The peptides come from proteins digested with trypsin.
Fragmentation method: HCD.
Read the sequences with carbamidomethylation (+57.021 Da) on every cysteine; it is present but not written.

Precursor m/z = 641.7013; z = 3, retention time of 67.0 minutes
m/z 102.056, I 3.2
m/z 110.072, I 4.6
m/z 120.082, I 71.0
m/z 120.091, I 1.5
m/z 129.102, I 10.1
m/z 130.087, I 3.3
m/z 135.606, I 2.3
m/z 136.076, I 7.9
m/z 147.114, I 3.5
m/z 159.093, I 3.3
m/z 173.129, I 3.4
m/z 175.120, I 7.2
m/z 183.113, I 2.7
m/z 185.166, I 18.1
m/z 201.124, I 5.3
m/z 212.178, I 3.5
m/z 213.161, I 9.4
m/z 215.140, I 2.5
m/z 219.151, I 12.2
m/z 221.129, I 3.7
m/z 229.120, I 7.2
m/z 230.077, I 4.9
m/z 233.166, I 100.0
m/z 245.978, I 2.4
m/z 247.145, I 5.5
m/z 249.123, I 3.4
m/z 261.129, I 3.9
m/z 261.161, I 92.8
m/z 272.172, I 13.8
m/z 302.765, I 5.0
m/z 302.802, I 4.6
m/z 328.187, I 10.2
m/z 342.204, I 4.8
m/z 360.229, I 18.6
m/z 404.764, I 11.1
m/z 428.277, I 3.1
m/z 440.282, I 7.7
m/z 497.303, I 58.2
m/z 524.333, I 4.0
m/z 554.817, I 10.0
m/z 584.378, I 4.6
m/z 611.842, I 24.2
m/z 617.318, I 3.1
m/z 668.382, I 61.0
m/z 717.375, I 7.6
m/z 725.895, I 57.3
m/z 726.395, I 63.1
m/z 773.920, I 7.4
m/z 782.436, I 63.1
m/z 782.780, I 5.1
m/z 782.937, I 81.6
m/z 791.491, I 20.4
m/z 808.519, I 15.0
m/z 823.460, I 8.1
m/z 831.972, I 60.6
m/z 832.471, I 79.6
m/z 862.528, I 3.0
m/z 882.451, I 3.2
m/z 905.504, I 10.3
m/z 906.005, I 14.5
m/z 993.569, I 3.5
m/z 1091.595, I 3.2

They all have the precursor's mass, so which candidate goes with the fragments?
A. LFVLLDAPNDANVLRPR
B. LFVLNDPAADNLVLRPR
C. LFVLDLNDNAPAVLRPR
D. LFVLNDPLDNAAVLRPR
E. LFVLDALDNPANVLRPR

C, that is, LFVLDLNDNAPAVLRPR.

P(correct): 0.99
Ion assignments: 233.17 a2+ | 261.16 b2+ | 782.94 y14++ iso1 | 832.47 y15++ iso1 | 120.08 Imm-F | 726.40 y13++ iso1 | 782.44 y14++ | 668.38 y12++ | 831.97 y15++ | 497.30 y9++ | 725.90 y13++ | 611.84 y11++ | 791.49 y7-NH3+ | 360.23 b3+ | 185.17 internal-VL-CO | 808.52 y7+ | 906.01 y16++ iso1 | 272.17 y2+ | 219.15 internal-FV-CO | 404.76 y7++ | 905.50 y16++ | 328.19 internal-VLD | 554.82 y10++ | 213.16 internal-VL | 823.46 y15-NH3++ | 440.28 y8++ | 717.38 y13-NH3++ | 773.92 y14-NH3++ | 229.12 internal-LD | 175.12 y1+ | 247.15 internal-FV | 201.12 internal-LD-CO | 230.08 internal-ND | 342.20 internal-LDL | 524.33 y4-NH3+ | 1091.60 y10-NH3+ | 428.28 y3+ | 862.53 y8-NH3+